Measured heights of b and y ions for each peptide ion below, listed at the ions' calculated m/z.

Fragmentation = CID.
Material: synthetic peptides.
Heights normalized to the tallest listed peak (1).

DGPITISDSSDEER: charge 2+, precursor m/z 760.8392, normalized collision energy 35
mass=1346.559;height=0.02 <b13>
mass=1251.570;height=0.02 <y11>
mass=1217.517;height=0.03 <b12>
mass=1138.486;height=0.52 <y10>
mass=1088.474;height=0.05 <b11>
mass=1037.438;height=0.48 <y9>
mass=973.447;height=0.02 <b10>
mass=924.354;height=1.00 <y8>
mass=886.415;height=0.04 <b9>
mass=837.322;height=0.25 <y7>
mass=799.383;height=0.06 <b8>
mass=722.295;height=0.23 <y6>
mass=703.326;height=0.07 <y13^2+>
mass=684.356;height=0.09 <b7>
mass=674.815;height=0.29 <y12^2+>
mass=635.263;height=0.08 <y5>
mass=597.324;height=0.18 <b6>
mass=569.747;height=0.03 <y10^2+>
mass=548.231;height=0.07 <y4>
mass=484.240;height=0.13 <b5>
mass=433.204;height=0.04 <y3>
mass=383.193;height=0.09 <b4>
mass=304.162;height=0.04 <y2>
mass=270.108;height=0.04 <b3>

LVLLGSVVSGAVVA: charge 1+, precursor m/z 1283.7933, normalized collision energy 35
mass=1194.746;height=1.00 <b13>
mass=1095.677;height=0.98 <b12>
mass=1071.641;height=0.01 <y12>
mass=996.609;height=0.37 <b11>
mass=925.572;height=0.04 <b10>
mass=868.550;height=0.04 <b9>
mass=781.518;height=0.06 <b8>
mass=682.450;height=0.03 <b7>

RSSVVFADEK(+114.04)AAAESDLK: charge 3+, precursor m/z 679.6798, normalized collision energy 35
mass=1375.696;height=0.01 <b12>
mass=1304.659;height=0.02 <b11>
mass=1290.617;height=0.04 <y11>
mass=1233.622;height=0.02 <b10>
mass=1175.590;height=0.02 <y10>
mass=1046.548;height=0.08 <y9>
mass=991.484;height=0.35 <b9>
mass=945.963;height=0.20 <b17^2+>
mass=940.965;height=0.02 <y17^2+>
mass=897.449;height=0.04 <y16^2+>
mass=889.421;height=0.91 <b16^2+>
mass=862.442;height=0.51 <b8>
mass=853.933;height=0.01 <y15^2+>
mass=831.908;height=0.07 <b15^2+>
mass=804.410;height=1.00 <y8>
mass=788.392;height=0.20 <b14^2+>
mass=754.865;height=0.09 <y13^2+>
mass=747.415;height=0.57 <b7>
mass=733.373;height=0.82 <y7>
mass=723.870;height=0.12 <b13^2+>
mass=688.352;height=0.05 <b12^2+>
mass=662.336;height=0.68 <y6>
mass=652.833;height=0.12 <b11^2+>
mass=645.812;height=0.14 <y11^2+>
mass=617.315;height=0.17 <b10^2+>
mass=591.298;height=0.27 <y5>
mass=588.299;height=0.18 <y10^2+>
mass=529.309;height=0.77 <b5>
mass=523.777;height=0.22 <y9^2+>
mass=496.246;height=0.04 <b9^2+>
mass=462.256;height=0.23 <y4>
mass=430.241;height=0.20 <b4>
mass=402.709;height=0.06 <y8^2+>
mass=375.224;height=0.06 <y3>
mass=374.211;height=0.03 <b7^2+>
mass=338.692;height=0.02 <b6^2+>
mass=331.671;height=0.01 <y6^2+>
mass=331.172;height=0.02 <b3>
mass=260.197;height=0.28 <y2>
mass=244.140;height=0.01 <b2>

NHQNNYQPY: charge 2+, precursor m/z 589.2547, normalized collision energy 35
mass=899.375;height=1.00 <b7>
mass=771.317;height=0.06 <b6>
mass=498.718;height=0.06 <b8^2+>
mass=450.191;height=0.02 <b7^2+>
mass=407.193;height=0.02 <y3>
mass=279.134;height=0.61 <y2>

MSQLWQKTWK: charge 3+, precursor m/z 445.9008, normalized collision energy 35
mass=690.393;height=0.01 <y5>
mass=602.827;height=1.00 <y9^2+>
mass=595.295;height=0.02 <b9^2+>
mass=562.335;height=0.02 <y4>
mass=559.311;height=0.24 <y8^2+>
mass=495.282;height=0.07 <y7^2+>
mass=438.740;height=0.08 <y6^2+>
mass=434.240;height=0.08 <y3>
mass=219.080;height=0.04 <b2>
mass=217.624;height=0.04 <y3^2+>

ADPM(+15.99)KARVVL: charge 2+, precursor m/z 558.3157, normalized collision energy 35
mass=685.472;height=0.04 <y6>
mass=522.797;height=0.01 <y9^2+>
mass=492.768;height=0.08 <b9^2+>
mass=486.340;height=0.01 <y4>
mass=465.284;height=1.00 <y8^2+>
mass=443.234;height=0.03 <b8^2+>

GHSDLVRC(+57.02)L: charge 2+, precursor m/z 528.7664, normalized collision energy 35
mass=862.445;height=1.00 <y7>
mass=775.413;height=0.54 <y6>
mass=765.400;height=0.09 <b7>
mass=660.386;height=0.20 <y5>
mass=609.299;height=0.17 <b6>
mass=547.302;height=0.23 <y4>
mass=510.231;height=0.14 <b5>
mass=500.256;height=0.11 <y8^2+>
mass=463.219;height=0.29 <b8^2+>
mass=448.234;height=0.31 <y3>
mass=397.147;height=0.09 <b4>
mass=292.133;height=0.06 <y2>
mass=282.120;height=0.11 <b3>
mass=195.088;height=0.49 <b2>

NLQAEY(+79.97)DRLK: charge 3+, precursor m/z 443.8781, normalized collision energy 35
mass=774.355;height=0.01 <y5>
mass=608.292;height=0.14 <y9^2+>
mass=592.261;height=0.02 <b9^2+>
mass=556.273;height=0.01 <b5>
mass=551.750;height=1.00 <y8^2+>
mass=487.721;height=0.44 <y7^2+>
mass=452.202;height=0.02 <y6^2+>
mass=427.230;height=0.07 <b4>
mass=416.298;height=0.08 <y3>
mass=387.681;height=0.05 <y5^2+>
mass=356.193;height=0.06 <b3>
mass=266.166;height=0.02 <y4^2+>
mass=260.197;height=0.02 <y2>
mass=228.134;height=0.15 <b2>
mass=208.653;height=0.01 <y3^2+>